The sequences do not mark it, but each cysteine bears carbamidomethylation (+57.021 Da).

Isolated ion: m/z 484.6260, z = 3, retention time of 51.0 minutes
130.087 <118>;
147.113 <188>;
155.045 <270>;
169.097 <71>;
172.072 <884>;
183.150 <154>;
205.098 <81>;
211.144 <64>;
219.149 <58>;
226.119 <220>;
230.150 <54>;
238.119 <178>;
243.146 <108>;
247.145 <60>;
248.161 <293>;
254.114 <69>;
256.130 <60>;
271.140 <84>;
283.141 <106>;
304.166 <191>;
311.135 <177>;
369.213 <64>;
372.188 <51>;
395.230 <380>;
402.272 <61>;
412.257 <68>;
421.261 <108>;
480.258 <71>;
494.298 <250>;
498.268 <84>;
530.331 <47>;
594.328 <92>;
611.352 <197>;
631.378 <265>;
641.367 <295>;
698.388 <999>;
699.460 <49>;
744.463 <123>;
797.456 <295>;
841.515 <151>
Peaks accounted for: y1 +K (147.113), y4 +AAL (402.272), y5 +Q (530.331), y6 +T (631.378), y7 +L (744.463), y8 +P (841.515), y8++ (421.261), b2 +KN (243.146), b5 +PAS (498.268), b6 +L (611.352), y1-NH3 (130.087), y8-H2O++ (412.257), b2-NH3 (226.119), b5-H2O (480.258), b6-NH3 (594.328), int(PAS-H2O) (238.119), int(PAS) (256.130), int(QAA) (271.140), int(NPA) (283.141), int(PASL) (369.213), int(TQAA) (372.188)
First choice: KNPASLPLTQAALK
How sure: 0.99
Calculated monoisotopic mass: 1450.8508 Da
Backbone bonds with an ion: 8 of 13
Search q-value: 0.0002
Protein match: Treacle protein (TCOF1, Q13428)
Residues: 1065-1078
Taxon: Homo sapiens

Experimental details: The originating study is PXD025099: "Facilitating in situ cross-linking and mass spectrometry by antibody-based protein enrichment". Sample origin: Homo sapiens. Protease for the digest: trypsin. The instrument was Q Exactive HF, and the fragmentation method was HCD.